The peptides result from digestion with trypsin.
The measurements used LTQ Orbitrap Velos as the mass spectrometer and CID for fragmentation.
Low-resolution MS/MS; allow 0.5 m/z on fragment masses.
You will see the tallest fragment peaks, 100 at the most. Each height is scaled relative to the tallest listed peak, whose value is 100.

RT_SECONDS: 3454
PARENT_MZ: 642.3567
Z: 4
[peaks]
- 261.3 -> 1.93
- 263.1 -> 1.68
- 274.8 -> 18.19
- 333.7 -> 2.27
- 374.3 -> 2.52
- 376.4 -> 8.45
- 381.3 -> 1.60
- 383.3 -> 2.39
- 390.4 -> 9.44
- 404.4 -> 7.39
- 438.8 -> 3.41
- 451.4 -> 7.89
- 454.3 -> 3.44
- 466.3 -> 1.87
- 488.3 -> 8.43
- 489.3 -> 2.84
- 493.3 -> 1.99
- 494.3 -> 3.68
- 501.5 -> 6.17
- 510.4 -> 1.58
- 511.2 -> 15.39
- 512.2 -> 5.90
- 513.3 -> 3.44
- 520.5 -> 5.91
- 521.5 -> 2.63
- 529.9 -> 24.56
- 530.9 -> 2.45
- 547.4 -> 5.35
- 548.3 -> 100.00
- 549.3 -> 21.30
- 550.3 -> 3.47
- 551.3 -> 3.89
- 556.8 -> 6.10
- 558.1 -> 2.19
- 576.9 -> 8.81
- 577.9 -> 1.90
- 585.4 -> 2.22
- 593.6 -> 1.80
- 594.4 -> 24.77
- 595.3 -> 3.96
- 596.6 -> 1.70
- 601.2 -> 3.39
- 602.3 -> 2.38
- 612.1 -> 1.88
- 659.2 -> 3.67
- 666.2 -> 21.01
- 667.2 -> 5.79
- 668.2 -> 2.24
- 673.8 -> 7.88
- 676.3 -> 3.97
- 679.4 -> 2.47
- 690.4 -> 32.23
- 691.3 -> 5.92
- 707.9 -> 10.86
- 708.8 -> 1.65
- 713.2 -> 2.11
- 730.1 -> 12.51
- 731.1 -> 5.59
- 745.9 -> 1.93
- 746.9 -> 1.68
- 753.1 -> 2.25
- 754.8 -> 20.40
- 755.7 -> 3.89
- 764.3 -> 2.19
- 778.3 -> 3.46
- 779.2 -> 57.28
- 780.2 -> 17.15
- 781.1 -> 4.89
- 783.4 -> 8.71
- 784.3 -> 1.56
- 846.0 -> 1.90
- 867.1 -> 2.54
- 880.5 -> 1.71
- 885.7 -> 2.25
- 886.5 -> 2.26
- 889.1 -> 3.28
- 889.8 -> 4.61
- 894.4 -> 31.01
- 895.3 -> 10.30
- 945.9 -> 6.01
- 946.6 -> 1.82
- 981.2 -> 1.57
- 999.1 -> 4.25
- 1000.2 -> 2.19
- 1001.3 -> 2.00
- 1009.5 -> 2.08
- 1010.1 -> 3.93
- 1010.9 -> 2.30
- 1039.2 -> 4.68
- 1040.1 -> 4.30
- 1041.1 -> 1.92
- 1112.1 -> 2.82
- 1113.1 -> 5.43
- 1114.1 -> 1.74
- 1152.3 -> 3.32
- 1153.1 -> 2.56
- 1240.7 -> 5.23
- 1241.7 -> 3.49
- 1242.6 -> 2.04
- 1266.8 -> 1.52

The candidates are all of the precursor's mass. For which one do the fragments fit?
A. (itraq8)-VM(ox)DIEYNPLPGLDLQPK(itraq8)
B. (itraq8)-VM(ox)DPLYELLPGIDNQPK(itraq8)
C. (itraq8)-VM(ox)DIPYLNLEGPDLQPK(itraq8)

C, namely (itraq8)-VM(ox)DIPYLNLEGPDLQPK(itraq8). Series b and y, matched ions: 10 for A, 10 for B and 19 for C.

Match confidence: 0.99
Peak assignments:
y(2): 548.3
b(4): 779.2
b(9)^2: 690.4
y(13)^2: 894.4
y(8)^2: 594.4
y(7)^2: 529.9
y(2)+i: 549.3
b(3): 666.2
b(10)^2: 754.8
y(2)^2: 274.8
b(4)+i: 780.2
y(10)^2: 707.9
b(4)^2: 390.4
b(7)^2: 576.9
b(11)^2: 783.4
a(1): 376.4
y(1): 451.4
b(1): 404.4
b(3)+i: 667.2
y(3): 676.3
b(2): 551.3